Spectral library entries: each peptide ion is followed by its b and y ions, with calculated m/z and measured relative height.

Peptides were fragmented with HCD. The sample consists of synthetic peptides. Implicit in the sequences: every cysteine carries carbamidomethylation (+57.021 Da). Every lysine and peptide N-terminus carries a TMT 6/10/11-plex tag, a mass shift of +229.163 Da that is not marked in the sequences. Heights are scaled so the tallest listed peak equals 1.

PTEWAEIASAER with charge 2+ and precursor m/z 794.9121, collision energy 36
m/z = 175.119; height = 1.000; label = y1,
m/z = 304.162; height = 0.070; label = y2,
m/z = 327.223; height = 0.020; label = b1,
m/z = 375.199; height = 0.080; label = y3,
m/z = 428.271; height = 0.190; label = b2,
m/z = 462.231; height = 0.120; label = y4,
m/z = 533.268; height = 0.150; label = y5,
m/z = 557.313; height = 0.550; label = b3,
m/z = 646.352; height = 0.370; label = y6,
m/z = 743.393; height = 0.310; label = b4,
m/z = 775.394; height = 0.120; label = y7,
m/z = 814.430; height = 0.310; label = b5,
m/z = 846.432; height = 0.210; label = y8,
m/z = 943.472; height = 0.710; label = b6,
m/z = 1032.511; height = 0.280; label = y9,
m/z = 1056.556; height = 0.170; label = b7,
m/z = 1127.593; height = 0.110; label = b8,
m/z = 1161.553; height = 0.090; label = y10,
m/z = 1214.625; height = 0.050; label = b9,
m/z = 1262.601; height = 0.080; label = y11,
m/z = 1414.705; height = 0.120; label = b11

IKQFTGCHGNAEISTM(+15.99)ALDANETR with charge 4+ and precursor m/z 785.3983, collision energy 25
m/z = 558.305; height = 0.200; label = b11^3,
m/z = 601.319; height = 1.000; label = b12^3,
m/z = 639.014; height = 0.800; label = b13^3,
m/z = 668.024; height = 0.200; label = b14^3,
m/z = 705.316; height = 0.400; label = y6,
m/z = 750.719; height = 0.400; label = b16^3,
m/z = 774.398; height = 0.600; label = b17^3,
m/z = 818.400; height = 0.400; label = y7,
m/z = 850.435; height = 0.200; label = b19^3,
m/z = 889.437; height = 0.400; label = y8,
m/z = 901.475; height = 0.200; label = b12^2,
m/z = 958.017; height = 0.400; label = b13^2,
m/z = 1036.473; height = 0.200; label = y9,
m/z = 1224.552; height = 0.400; label = y11

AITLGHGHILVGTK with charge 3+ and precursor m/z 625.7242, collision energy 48
m/z = 301.207; height = 0.480; label = b1,
m/z = 376.276; height = 0.360; label = y1,
m/z = 411.755; height = 0.150; label = b6^2,
m/z = 414.291; height = 0.440; label = b2,
m/z = 440.266; height = 0.220; label = b7^2,
m/z = 477.323; height = 0.130; label = y2,
m/z = 508.796; height = 0.090; label = b8^2,
m/z = 515.339; height = 0.580; label = b3,
m/z = 534.345; height = 0.480; label = y3,
m/z = 628.423; height = 0.350; label = b4,
m/z = 633.413; height = 0.260; label = y4,
m/z = 685.445; height = 1.000; label = b5,
m/z = 746.497; height = 0.210; label = y5,
m/z = 822.503; height = 0.150; label = b6,
m/z = 859.581; height = 0.050; label = y6,
m/z = 879.525; height = 0.300; label = b7

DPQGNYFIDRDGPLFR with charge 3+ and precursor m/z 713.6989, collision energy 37
m/z = 175.119; height = 0.540; label = y1,
m/z = 322.187; height = 0.060; label = y2,
m/z = 345.197; height = 1.000; label = b1,
m/z = 430.741; height = 0.460; label = y7^2,
m/z = 442.250; height = 0.050; label = b2,
m/z = 488.254; height = 0.020; label = y8^2,
m/z = 532.324; height = 0.050; label = y4,
m/z = 544.796; height = 0.020; label = y9^2,
m/z = 570.308; height = 0.130; label = b3,
m/z = 589.346; height = 0.950; label = y5,
m/z = 618.330; height = 0.020; label = y10^2,
m/z = 627.330; height = 0.120; label = b4,
m/z = 699.862; height = 0.030; label = y11^2,
m/z = 718.362; height = 0.040; label = b10^2,
m/z = 741.373; height = 0.340; label = b5,
m/z = 756.883; height = 0.010; label = y12^2,
m/z = 775.875; height = 0.310; label = b11^2,
m/z = 785.394; height = 0.060; label = y13^2,
m/z = 804.386; height = 0.140; label = b12^2,
m/z = 849.423; height = 0.020; label = y14^2,
m/z = 852.913; height = 0.030; label = b13^2,
m/z = 860.474; height = 0.050; label = y7,
m/z = 897.950; height = 0.800; label = y15^2,
m/z = 904.436; height = 0.140; label = b6,
m/z = 909.455; height = 0.100; label = b14^2,
m/z = 982.989; height = 0.060; label = b15^2,
m/z = 1051.505; height = 0.060; label = b7,
m/z = 1164.589; height = 0.020; label = b8,
m/z = 1279.616; height = 0.060; label = b9

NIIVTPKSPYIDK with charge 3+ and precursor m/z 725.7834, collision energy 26
m/z = 344.213; height = 0.340; label = b1,
m/z = 376.276; height = 1.000; label = y1,
m/z = 432.755; height = 0.040; label = y5^2,
m/z = 457.297; height = 0.460; label = b2,
m/z = 491.303; height = 0.150; label = y2,
m/z = 570.381; height = 0.320; label = b3,
m/z = 604.387; height = 0.100; label = y3,
m/z = 612.908; height = 0.450; label = b7^2,
m/z = 656.424; height = 0.910; label = b8^2,
m/z = 669.450; height = 0.230; label = b4,
m/z = 703.426; height = 0.710; label = y8^2,
m/z = 753.950; height = 0.270; label = y9^2,
m/z = 770.497; height = 0.190; label = b5,
m/z = 786.482; height = 0.080; label = b10^2,
m/z = 803.484; height = 0.240; label = y10^2,
m/z = 843.024; height = 0.040; label = b11^2,
m/z = 860.026; height = 0.280; label = y11^2,
m/z = 864.503; height = 0.200; label = y5,
m/z = 900.537; height = 0.450; label = b12^2,
m/z = 916.568; height = 0.090; label = y12^2

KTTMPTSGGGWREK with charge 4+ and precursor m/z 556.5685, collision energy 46
m/z = 294.218; height = 0.170; label = b1^2,
m/z = 344.742; height = 0.340; label = b2^2,
m/z = 376.276; height = 0.670; label = y1,
m/z = 395.265; height = 1.000; label = b3^2,
m/z = 460.786; height = 0.560; label = b4^2,
m/z = 505.318; height = 0.520; label = y2,
m/z = 509.312; height = 0.070; label = b5^2,
m/z = 509.785; height = 0.060; label = y7^2,
m/z = 553.301; height = 0.150; label = y8^2,
m/z = 559.836; height = 0.160; label = b6^2,
m/z = 587.428; height = 0.150; label = b1,
m/z = 603.825; height = 0.190; label = y9^2,
m/z = 631.863; height = 0.050; label = b8^2,
m/z = 652.351; height = 0.390; label = y10^2,
m/z = 660.373; height = 0.130; label = b9^2,
m/z = 688.476; height = 0.080; label = b2,
m/z = 688.884; height = 0.120; label = b10^2,
m/z = 717.872; height = 0.130; label = y11^2,
m/z = 768.396; height = 0.060; label = y12^2,
m/z = 789.523; height = 0.100; label = b3,
m/z = 818.919; height = 0.080; label = y13^2,
m/z = 920.564; height = 0.120; label = b4,
m/z = 961.542; height = 0.050; label = y6,
m/z = 1018.563; height = 0.050; label = y7,
m/z = 1105.595; height = 0.110; label = y8,
m/z = 1206.643; height = 0.090; label = y9,
m/z = 1303.696; height = 0.290; label = y10

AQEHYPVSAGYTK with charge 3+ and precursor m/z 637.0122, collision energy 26
m/z = 348.187; height = 1.000; label = b4^2,
m/z = 376.276; height = 0.286; label = y1,
m/z = 429.719; height = 1.000; label = b5^2,
m/z = 477.323; height = 0.428; label = y2,
m/z = 478.245; height = 0.286; label = b6^2,
m/z = 526.303; height = 0.857; label = y8^2,
m/z = 527.780; height = 0.714; label = b7^2,
m/z = 558.308; height = 0.143; label = b3,
m/z = 571.296; height = 0.143; label = b8^2,
m/z = 606.814; height = 0.143; label = b9^2,
m/z = 607.835; height = 0.286; label = y9^2,
m/z = 635.325; height = 0.286; label = b10^2,
m/z = 640.387; height = 0.286; label = y3,
m/z = 695.367; height = 0.714; label = b4,
m/z = 697.408; height = 0.857; label = y4,
m/z = 768.445; height = 0.286; label = y5,
m/z = 855.477; height = 0.857; label = y6,
m/z = 858.431; height = 0.857; label = b5,
m/z = 1051.599; height = 0.571; label = y8

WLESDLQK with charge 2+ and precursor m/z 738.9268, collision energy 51
m/z = 376.276; height = 0.390; label = y1,
m/z = 416.250; height = 1.000; label = b1,
m/z = 504.334; height = 0.120; label = y2,
m/z = 529.334; height = 0.250; label = b2,
m/z = 617.418; height = 0.110; label = y3,
m/z = 658.376; height = 0.200; label = b3,
m/z = 745.408; height = 0.050; label = b4,
m/z = 819.477; height = 0.030; label = y5,
m/z = 860.435; height = 0.260; label = b5

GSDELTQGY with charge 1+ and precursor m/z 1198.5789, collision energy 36
m/z = 182.081; height = 0.010; label = y1,
m/z = 287.192; height = 0.080; label = b1,
m/z = 374.224; height = 0.090; label = b2,
m/z = 489.251; height = 1.000; label = b3,
m/z = 618.293; height = 0.950; label = b4,
m/z = 731.377; height = 0.350; label = b5,
m/z = 832.425; height = 0.150; label = b6,
m/z = 960.484; height = 0.090; label = b7,
m/z = 1017.505; height = 0.040; label = b8

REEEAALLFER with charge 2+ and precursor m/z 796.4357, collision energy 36
m/z = 175.119; height = 1.000; label = y1,
m/z = 304.162; height = 0.080; label = y2,
m/z = 386.271; height = 0.220; label = b1,
m/z = 422.722; height = 0.060; label = b5^2,
m/z = 451.230; height = 0.090; label = y3,
m/z = 458.240; height = 0.240; label = b6^2,
m/z = 514.782; height = 0.560; label = b7^2,
m/z = 564.314; height = 0.070; label = y4,
m/z = 571.324; height = 0.370; label = b8^2,
m/z = 644.357; height = 0.180; label = b3,
m/z = 644.859; height = 0.150; label = b9^2,
m/z = 677.398; height = 0.050; label = y5,
m/z = 709.380; height = 0.260; label = b10^2,
m/z = 748.435; height = 0.080; label = y6,
m/z = 773.399; height = 0.150; label = b4,
m/z = 819.472; height = 0.270; label = y7,
m/z = 844.436; height = 0.070; label = b5,
m/z = 915.473; height = 0.250; label = b6,
m/z = 948.515; height = 0.200; label = y8,
m/z = 1028.557; height = 0.350; label = b7,
m/z = 1077.557; height = 0.190; label = y9,
m/z = 1141.641; height = 0.270; label = b8,
m/z = 1206.600; height = 0.370; label = y10,
m/z = 1288.710; height = 0.100; label = b9,
m/z = 1417.752; height = 0.500; label = b10